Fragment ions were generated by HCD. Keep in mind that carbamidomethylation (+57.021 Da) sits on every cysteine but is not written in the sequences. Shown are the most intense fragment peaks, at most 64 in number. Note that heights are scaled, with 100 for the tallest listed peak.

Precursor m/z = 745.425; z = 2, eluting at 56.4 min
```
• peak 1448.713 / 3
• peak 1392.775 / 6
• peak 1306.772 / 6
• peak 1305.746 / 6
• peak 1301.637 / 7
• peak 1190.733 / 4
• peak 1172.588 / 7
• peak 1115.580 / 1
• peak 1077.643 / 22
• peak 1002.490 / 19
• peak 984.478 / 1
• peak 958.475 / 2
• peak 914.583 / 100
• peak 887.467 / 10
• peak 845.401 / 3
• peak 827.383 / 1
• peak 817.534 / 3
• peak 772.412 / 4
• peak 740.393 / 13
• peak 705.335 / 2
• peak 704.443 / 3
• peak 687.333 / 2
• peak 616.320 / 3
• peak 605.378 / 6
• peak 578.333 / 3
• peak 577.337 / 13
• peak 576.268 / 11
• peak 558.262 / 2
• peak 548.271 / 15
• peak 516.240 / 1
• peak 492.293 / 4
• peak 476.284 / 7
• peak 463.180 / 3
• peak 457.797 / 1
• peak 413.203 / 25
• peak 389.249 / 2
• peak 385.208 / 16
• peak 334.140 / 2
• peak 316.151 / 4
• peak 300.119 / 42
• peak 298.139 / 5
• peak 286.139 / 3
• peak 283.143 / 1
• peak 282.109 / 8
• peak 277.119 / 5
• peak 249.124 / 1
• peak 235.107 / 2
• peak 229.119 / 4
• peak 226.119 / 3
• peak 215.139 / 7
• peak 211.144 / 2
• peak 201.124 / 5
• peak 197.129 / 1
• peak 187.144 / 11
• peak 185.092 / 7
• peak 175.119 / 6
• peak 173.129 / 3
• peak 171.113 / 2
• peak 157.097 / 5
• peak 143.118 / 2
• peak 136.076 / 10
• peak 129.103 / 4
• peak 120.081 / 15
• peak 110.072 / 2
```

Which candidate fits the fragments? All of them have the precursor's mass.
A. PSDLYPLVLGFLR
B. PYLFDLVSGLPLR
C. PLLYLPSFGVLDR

Answer: A
Totals of matched b and y ions: 15 for A, 2 for B and 3 for C.

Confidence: near certain, 99%
Matched peaks: immonium F = 120.081, immonium Y = 136.076, internal LG-CO = 143.118, a2+ = 157.097, internal LG = 171.113, y1+ = 175.119, b2+ = 185.092, internal DL-CO = 201.124, internal PL = 211.144, internal DL = 229.119, b3-H2O+ = 282.109, internal SDL-H2O = 298.139, b3+ = 300.119, internal SDL = 316.151, a4+ = 385.208, b4+ = 413.203, y8++ = 457.797, y4+ = 492.293, a5+ = 548.271, b5-H2O+ = 558.262, b5+ = 576.268, y5+ = 605.378, y6+ = 704.443, y7+ = 817.534, y8+ = 914.583, y9+ = 1077.643, y10+ = 1190.733, y11+ = 1305.746, y12+ = 1392.775